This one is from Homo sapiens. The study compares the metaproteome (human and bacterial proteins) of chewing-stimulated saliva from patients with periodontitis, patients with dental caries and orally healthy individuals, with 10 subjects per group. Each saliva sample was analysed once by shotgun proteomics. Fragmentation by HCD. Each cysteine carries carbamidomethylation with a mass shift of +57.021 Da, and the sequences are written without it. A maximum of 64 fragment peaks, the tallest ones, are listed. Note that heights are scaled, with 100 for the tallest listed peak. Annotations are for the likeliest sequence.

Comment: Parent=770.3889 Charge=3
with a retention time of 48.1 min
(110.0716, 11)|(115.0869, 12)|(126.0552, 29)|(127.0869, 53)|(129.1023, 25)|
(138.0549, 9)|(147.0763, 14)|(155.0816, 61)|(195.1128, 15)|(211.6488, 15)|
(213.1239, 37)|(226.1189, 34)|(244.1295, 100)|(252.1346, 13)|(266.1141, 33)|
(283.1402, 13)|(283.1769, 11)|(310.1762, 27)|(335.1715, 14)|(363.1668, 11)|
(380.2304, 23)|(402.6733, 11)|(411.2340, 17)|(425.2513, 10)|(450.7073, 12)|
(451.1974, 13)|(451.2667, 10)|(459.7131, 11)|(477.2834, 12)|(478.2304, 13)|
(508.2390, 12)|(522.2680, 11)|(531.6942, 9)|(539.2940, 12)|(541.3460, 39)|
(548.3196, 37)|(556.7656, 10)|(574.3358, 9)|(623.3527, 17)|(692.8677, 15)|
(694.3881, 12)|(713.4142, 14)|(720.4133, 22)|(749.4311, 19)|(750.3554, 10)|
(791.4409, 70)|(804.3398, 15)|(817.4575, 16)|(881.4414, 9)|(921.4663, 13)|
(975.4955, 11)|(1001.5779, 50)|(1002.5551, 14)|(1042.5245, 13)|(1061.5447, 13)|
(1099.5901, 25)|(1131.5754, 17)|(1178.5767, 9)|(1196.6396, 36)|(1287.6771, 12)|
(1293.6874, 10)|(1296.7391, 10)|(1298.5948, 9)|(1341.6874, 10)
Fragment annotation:
110.07 immonium H
147.08 y1
226.12 b2
244.13 y2
252.13 GPP internal
266.11 b3-17
283.14 b3
283.18 PGK internal
363.17 b4-17
380.23 PPGK internal
411.23 y4-18
477.28 PPPGK internal
556.77 b11^2
574.34 PPPPGK internal
623.35 y6
817.46 y8
1042.52 y21^2
1298.59 b13
ID: PQGPPQQGGHQQ[+0.9840]GPPPPPPGKPQ
Chance of being right: 40%
Next best: PQGPPQQ[+0.9840]GGHQQGPPPPPPGKPQ (prob. 20%); PQGPPQ[+0.9840]QGGHQQGPPPPPPGKPQ (prob. 15%); PQGPPQQGGHQ[+0.9840]QGPPPPPPGKPQ (prob. 15%)
Protein match: Salivary acidic proline-rich phosphoprotein 1/2 (PRH1, P02810) | Residues: 125-147 | Taxon: Homo sapiens